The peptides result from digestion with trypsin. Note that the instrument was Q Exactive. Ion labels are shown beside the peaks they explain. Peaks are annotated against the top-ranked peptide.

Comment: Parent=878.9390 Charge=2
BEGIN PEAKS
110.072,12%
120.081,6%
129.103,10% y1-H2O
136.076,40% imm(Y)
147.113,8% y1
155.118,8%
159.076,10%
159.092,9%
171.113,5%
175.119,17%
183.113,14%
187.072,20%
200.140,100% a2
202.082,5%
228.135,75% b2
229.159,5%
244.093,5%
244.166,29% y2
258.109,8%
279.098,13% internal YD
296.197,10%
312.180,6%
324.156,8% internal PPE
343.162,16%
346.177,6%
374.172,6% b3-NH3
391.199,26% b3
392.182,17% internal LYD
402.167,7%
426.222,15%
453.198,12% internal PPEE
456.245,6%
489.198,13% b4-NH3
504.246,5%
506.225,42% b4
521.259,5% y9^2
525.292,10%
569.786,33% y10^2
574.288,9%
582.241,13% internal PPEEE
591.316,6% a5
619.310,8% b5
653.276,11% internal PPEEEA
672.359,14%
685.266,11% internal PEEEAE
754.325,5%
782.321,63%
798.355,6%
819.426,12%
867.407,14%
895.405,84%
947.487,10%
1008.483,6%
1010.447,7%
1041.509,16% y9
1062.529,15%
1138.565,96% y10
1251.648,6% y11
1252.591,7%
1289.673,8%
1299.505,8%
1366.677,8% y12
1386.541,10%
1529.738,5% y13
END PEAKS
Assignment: NLYDLPPEEEAEIPK (confidence 99%)
Modifications: none
Theoretical neutral mass: 1755.8567 Da
Mass error: +3.8 ppm
Explained intensity: 56%
Bonds covered: 7 of 14
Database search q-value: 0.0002
Order not fixed by the main ion series: N1-L2, P7-I13